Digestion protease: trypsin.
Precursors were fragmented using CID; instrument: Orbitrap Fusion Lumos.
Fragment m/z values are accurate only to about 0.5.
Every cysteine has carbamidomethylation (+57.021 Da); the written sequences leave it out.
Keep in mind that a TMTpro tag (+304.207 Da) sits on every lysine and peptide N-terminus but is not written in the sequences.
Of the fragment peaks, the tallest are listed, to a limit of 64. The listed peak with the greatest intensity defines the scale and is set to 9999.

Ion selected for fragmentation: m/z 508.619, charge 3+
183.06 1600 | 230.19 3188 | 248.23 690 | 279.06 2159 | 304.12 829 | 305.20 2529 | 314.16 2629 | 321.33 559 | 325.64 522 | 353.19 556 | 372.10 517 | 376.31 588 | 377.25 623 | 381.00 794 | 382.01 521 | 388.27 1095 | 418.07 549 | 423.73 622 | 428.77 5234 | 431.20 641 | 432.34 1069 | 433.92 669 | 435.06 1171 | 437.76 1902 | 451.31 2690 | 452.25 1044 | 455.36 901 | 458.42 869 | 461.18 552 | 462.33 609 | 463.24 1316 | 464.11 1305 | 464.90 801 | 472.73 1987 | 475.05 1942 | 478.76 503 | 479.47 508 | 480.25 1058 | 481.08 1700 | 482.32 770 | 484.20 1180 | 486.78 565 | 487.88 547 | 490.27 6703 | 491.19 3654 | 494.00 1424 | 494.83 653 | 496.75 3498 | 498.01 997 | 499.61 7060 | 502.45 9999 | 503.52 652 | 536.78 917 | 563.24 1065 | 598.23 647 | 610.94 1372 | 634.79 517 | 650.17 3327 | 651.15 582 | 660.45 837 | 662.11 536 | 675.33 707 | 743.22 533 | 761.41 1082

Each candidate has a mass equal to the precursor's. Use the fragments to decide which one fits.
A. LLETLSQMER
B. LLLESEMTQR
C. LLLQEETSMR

Option A: LLETLSQMER. Counting the matched b and y ions gives 11 for A, 3 for B and 4 for C.

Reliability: 0.99
Interpreted peaks:
304.12 → y2
325.64 → y5^2
428.77 → b5-H2O^2
435.06 → y3
437.76 → b5^2
481.08 → b6^2
502.45 → precursor-H2O^3
563.24 → y4
610.94 → b8^2
650.17 → y5
651.15 → y5+i
660.45 → b3
675.33 → b9^2
761.41 → b4